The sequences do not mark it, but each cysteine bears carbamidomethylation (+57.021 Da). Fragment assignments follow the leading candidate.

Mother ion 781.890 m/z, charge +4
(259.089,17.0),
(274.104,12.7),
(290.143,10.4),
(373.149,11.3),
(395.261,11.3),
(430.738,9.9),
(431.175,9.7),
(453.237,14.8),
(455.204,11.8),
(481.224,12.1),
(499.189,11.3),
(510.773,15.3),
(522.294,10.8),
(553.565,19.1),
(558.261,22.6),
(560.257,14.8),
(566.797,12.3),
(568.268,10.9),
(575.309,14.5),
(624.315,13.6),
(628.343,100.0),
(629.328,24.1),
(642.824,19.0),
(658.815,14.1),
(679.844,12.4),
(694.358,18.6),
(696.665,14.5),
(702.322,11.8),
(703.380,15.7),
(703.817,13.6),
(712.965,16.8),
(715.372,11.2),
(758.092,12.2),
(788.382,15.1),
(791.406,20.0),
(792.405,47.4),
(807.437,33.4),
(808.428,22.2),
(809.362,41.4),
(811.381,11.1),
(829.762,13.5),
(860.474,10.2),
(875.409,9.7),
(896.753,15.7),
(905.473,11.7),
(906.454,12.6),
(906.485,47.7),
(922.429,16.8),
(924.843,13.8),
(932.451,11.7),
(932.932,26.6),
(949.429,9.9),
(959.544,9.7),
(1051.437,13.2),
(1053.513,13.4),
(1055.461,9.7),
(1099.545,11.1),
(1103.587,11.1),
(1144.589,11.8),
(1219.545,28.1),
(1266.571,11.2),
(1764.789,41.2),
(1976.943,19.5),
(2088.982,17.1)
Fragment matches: 1051.437: y8+, 809.362: y13++, 1764.789: y14+ +F, 1976.943: y16+ +LV, 932.451: y23+++, 694.358: b6+, 807.437: b7+ +I, 510.773: b9++ +VN, 860.474: b15++
Match: IDTHNIIVNQLVFPDPEKPCKMCEAR 0.90
Mods: only the fixed ones | Protein match: ATPase GET3 (Get3, O54984) | Precursor neutral mass: 3123.531 Da

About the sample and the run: Material from Mus musculus was analysed. The sample: material: sperm from caudal epididymis; time: 8 weeks old; multiplexed genotypes: Tmem232 knockout and wild type. Proteolytic enzyme: trypsin. Mass spectrometer: timsTOF Pro. The peak lists were processed by MaxQuant, which moves fragments of known charge to their 1+ m/z.